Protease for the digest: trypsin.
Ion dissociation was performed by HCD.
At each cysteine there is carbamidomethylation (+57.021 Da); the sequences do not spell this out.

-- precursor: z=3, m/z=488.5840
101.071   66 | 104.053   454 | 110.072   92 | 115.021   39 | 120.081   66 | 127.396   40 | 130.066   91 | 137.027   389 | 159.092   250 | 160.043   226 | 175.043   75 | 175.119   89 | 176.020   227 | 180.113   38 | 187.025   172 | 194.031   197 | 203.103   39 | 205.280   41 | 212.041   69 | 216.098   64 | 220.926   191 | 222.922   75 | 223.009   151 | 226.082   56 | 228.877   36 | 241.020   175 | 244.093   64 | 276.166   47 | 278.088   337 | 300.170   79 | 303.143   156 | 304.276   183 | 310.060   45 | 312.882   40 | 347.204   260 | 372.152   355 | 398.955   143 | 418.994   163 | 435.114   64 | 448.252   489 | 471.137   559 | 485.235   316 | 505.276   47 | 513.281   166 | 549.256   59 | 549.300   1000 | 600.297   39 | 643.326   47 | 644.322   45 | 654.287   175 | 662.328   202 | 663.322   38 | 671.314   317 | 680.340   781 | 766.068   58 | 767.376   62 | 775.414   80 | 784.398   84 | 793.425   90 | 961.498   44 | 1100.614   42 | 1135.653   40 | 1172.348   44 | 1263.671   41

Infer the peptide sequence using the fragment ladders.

A precursor at m/z 488.5840 with charge 3+ means a neutral mass of 1462.730 Da.

From the C-terminus, the y series, with water plus one proton (19.018) as its origin:
y1 175.119: +156.101 = R
y2 276.166: +101.047 = T
y3 347.204: +71.038 = A
y4 448.252: +101.048 = T
y5 549.300: +101.048 = T
y6 680.340: +131.040 = M
y7 793.425: +113.085 = L/I
Last y ion to whole peptide (MH+): 670.31 = an unresolved gap

b fragments, read from the N-terminus, starting with one proton (1.007):
b2 244.093: +243.086 = possibly D + Q, or E + N, or G + W (order not shown)
b3 372.152: +128.059 = Q
b4 485.235: +113.083 = L/I
b5 671.314: +186.079 = W
b6 784.398: +113.084 = L/I

That gives (243.086 Da)QLWLMTTATR; these steps do not settle the rest. Any L could be I.

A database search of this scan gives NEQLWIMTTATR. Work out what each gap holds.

243.086 = NE (calculated 243.086)
Its calculated mass is 1462.724 Da, and the precursor gives 1462.730.

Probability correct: 99%
Peak annotations: y5 549.300, y6 680.340, y4 448.252, immonium M 104.053, b3 372.152, b5 671.314, b4 485.235, y3 347.204, immonium W 159.092, y6-H2O 662.328, b5-NH3 654.287, y7 793.425, y1 175.119, b6 784.398, y7-H2O 775.414, internal LW 300.170, immonium Q 101.071, a2 216.098, b2 244.093, b6-NH3 767.376, b2-H2O 226.082, y2 276.166, y8-H2O 961.498, internal TT 203.103